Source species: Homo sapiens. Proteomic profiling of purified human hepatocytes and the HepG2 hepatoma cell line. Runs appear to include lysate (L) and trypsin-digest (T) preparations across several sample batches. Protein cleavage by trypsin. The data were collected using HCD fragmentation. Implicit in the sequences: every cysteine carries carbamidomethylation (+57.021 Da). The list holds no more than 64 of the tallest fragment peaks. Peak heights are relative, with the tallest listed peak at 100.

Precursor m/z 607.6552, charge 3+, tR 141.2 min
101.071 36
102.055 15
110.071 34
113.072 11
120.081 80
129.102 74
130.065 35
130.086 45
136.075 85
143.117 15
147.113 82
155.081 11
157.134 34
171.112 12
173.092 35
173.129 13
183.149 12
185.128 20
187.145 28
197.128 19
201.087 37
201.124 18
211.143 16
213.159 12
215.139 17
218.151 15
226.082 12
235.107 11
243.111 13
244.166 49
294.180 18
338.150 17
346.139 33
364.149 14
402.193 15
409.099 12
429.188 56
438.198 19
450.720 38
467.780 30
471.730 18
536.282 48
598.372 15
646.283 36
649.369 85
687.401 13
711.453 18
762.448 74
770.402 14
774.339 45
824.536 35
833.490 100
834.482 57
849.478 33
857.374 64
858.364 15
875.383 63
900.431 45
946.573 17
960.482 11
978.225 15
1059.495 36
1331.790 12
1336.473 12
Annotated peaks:
147.113  y1 +K
294.180  y2 +F
536.282  y4 +NQ
649.369  y5 +L
762.448  y6 +L
833.490  y7 +A
946.573  y8 +L
646.283  b6
774.339  b7 +Q
875.383  b8 +T
438.198  b8++
1059.495  b10 +LA
129.102  y1-H2O
130.086  y1-NH3
857.374  b8-H2O
858.364  b8-NH3
429.188  b8-H2O++
157.134  internal LA-CO
185.128  internal LA
187.145  internal TL-CO
197.128  internal TL-H2O
215.139  internal TL
243.111  internal NQ
101.071  immonium Q
102.055  immonium E
120.081  immonium F
Possible sequences:
- GTSREDQTLALLNQFK (secure)
Modifications: none
Elemental formula: C78H129N23O27
Calculated mass: 1819.9428 Da
Bonds covered: 9 of 15
Protein: Spliceosome-associated protein CWC27 homolog (CWC27, Q6UX04)
Taxon: Homo sapiens